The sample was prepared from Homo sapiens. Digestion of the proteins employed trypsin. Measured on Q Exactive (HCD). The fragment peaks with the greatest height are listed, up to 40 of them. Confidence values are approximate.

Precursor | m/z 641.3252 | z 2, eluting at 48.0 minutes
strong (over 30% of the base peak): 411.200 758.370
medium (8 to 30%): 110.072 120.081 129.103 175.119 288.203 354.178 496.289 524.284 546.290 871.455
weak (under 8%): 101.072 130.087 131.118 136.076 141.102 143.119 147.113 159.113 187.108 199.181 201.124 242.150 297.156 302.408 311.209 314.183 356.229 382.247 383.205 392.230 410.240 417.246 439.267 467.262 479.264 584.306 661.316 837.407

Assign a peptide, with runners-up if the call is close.
(pyro)-QGK(gg)IPDEELR
Probability correct: 0.99

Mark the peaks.
y1 at 175.119, y2 at 288.203, y3 at 417.246, y4 at 546.290, y5 at 661.316, y6 at 758.370, y7 at 871.455, b3 at 411.200, b4 at 524.284, a3 at 383.205, a4 at 496.289, internal K(gg)I at 356.229, imm(Q) at 101.072

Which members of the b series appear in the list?
b3 and b4.

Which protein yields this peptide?
Endophilin-A2 (SH3GL1, Q99961), residues 175 to 184 (not unique: other genes encoding it, 1).

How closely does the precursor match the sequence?
From the calculated m/z, 641.3253, an error of -0.2 ppm follows.

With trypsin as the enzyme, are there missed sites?
There are none.